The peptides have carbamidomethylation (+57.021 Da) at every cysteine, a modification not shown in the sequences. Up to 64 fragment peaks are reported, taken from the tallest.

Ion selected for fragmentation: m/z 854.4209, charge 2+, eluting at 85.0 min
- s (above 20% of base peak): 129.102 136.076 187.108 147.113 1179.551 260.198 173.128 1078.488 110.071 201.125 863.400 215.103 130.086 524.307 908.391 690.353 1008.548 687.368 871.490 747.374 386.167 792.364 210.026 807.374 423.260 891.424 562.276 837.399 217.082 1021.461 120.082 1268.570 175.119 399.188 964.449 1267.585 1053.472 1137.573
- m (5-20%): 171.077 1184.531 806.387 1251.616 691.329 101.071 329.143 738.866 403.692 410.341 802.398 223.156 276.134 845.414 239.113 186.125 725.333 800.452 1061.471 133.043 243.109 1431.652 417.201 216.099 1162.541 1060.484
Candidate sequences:
1) DVNGANEHALYTYLK (99%)
Elemental formula: C76H114N20O25
Precursor mass error: +0.5 ppm
Intensity explained: 55%
Bonds covered: 13 of 14
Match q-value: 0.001
Protein: Glutathione peroxidase (DPMN_032322, A0A9D4RHV2)
Order not shown by the fragments: D1-V2
Ions assigned: 110.07 [imm H], 129.10 [y1-H2O], 130.09 [y1-NH3], 136.08 [imm Y], 147.11 [y1], 187.11 [a2], 215.10 [b2], 243.11 [internal NGA], 260.20 [y2], 329.14 [b3], 386.17 [b4], 423.26 [y3], 524.31 [y4], 687.37 [y5], 690.35 [y12^2], 738.87 [y13-NH3^2], 747.37 [y13^2], 800.45 [y6], 845.41 [precursor-H2O^2], 871.49 [y7], 908.39 [b9], 1008.55 [y8], 1021.46 [b10], 1137.57 [y9], 1184.53 [b11], 1251.62 [y10], 1267.59 [b12-H2O], 1268.57 [b12-NH3]

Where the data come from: Source organism: Dreissena rostriformis bugensis. Sample details: material: digestive gland. The sample was digested using trypsin. Mass spectrometer: Q Exactive HF-X.